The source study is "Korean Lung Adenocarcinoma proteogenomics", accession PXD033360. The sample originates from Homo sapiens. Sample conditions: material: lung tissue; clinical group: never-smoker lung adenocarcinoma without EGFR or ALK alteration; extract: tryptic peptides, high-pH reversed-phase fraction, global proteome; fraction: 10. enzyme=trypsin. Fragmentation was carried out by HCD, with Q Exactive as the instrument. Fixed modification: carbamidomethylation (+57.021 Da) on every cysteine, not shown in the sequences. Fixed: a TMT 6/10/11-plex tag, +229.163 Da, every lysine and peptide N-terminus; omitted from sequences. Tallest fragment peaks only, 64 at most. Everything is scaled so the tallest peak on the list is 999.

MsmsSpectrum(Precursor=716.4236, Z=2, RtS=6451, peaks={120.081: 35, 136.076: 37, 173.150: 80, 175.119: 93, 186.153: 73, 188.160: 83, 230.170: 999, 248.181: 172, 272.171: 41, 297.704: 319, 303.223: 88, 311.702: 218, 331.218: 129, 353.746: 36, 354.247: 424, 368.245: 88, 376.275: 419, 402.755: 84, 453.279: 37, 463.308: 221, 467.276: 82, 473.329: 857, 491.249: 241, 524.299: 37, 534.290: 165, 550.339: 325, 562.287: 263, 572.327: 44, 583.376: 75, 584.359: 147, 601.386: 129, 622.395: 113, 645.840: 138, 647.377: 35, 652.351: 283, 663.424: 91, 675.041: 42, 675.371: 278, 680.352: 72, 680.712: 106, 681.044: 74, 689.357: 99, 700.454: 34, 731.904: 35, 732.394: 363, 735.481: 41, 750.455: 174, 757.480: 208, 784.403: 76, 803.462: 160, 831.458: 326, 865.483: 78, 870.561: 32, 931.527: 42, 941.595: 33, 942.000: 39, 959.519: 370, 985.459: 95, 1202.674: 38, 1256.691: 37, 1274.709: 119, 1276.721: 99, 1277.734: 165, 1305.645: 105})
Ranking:
1) TCALGVQPK | 99%
Calculated monoisotopic mass: 1430.8321 Da; Precursor mass error: +0.4 ppm; Share of listed intensity explained: 54%; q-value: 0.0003; Order not shown by the fragments: none
Peaks accounted for:
- y1+ +K, 376.275
- y2+ +P, 473.329
- y3+ +Q, 601.386
- y4+ +V, 700.454
- y5+ +G, 757.480
- y6+ +L, 870.561
- y7+ +A, 941.595
- b1+ +T, 331.218
- b2+ +C, 491.249
- b3+ +A, 562.287
- b4+ +L, 675.371
- b5+ +G, 732.394
- b6+ +V, 831.458
- b7+ +Q, 959.519
- y3-H2O+, 583.376
- y3-NH3+, 584.359
- a1+, 303.223
- a3+, 534.290
- a4+, 647.377
- a6+, 803.462
- a7+, 931.527
- cleaved tag, 230.170